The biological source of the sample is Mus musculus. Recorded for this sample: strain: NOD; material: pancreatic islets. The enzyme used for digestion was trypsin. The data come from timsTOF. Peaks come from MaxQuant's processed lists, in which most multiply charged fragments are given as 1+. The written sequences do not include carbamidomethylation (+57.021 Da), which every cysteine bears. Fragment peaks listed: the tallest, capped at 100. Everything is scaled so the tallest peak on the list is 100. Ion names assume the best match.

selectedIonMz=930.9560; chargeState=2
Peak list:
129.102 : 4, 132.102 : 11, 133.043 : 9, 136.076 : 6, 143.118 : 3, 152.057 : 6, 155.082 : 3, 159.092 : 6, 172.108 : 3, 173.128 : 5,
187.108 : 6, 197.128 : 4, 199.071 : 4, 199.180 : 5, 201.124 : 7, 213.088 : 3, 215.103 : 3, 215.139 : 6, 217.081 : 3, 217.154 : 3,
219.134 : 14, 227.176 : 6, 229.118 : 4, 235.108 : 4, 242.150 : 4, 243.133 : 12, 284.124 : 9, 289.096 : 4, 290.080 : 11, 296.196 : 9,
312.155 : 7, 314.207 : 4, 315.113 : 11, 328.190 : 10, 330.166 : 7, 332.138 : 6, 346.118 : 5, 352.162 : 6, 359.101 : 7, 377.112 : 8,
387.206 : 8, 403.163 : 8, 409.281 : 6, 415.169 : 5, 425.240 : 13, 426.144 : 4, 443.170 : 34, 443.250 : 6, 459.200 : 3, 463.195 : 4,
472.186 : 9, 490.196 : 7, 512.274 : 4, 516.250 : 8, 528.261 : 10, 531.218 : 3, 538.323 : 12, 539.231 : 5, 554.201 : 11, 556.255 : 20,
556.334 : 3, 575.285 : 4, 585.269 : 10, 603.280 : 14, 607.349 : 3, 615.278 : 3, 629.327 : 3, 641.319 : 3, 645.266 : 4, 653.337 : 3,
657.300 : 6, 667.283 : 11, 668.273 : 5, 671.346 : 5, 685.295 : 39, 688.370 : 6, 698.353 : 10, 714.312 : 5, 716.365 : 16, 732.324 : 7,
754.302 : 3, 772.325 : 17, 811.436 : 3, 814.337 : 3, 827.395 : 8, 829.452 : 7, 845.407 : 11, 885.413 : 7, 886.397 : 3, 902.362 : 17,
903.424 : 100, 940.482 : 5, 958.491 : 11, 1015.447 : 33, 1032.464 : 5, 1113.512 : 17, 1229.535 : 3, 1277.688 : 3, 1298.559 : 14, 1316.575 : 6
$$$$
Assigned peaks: 132.102 -> y1; 133.043 -> imm(C(cam)); 199.180 -> a2; 201.124 -> y2-H2O; 219.134 -> y2; 227.176 -> b2; 284.124 -> int(EPG); 296.196 -> int(SLL-H2O); 314.207 -> int(SLL); 315.113 -> int(PGC); 330.166 -> y3-H2O; 346.118 -> int(GCQ); 359.101 -> int(CES-H2O); 377.112 -> int(CES); 387.206 -> b3; 403.163 -> int(LCE); 443.170 -> int(PGCQ); 443.250 -> y4-H2O; 459.200 -> int(GCQL); 490.196 -> int(LCES); 516.250 -> b4; 556.255 -> int(PGCQL); 575.285 -> a5; 585.269 -> b5-H2O; 603.280 -> b5; 685.295 -> int(PGCQLE); 688.370 -> a6; 698.353 -> b6-H2O; 716.365 -> b6; 732.324 -> y6-NH3; 811.436 -> b7-H2O; 829.452 -> b7; 885.413 -> y8-H2O; 886.397 -> y8-NH3; 903.424 -> y8; 940.482 -> b8-H2O; 958.491 -> b8; 1015.447 -> y9-NH3; 1032.464 -> y9
Assignment: LLCESLLEPGCQLESL
Confidence: 0.99
Also possible: none in contention
Molecular formula: C79H133N19O28S2
Calculated mass: 1859.9009 Da
Matched intensity: 56%
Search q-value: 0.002
Protein match: Ribonuclease inhibitor (Rnh1, Q91VI7)
Protein positions: 298-313
Protein's organism: Mus musculus
Measured neutral mass: 1859.897 Da
Termini: one end was not made by the enzyme
Residues the ladder does not order: P9-E14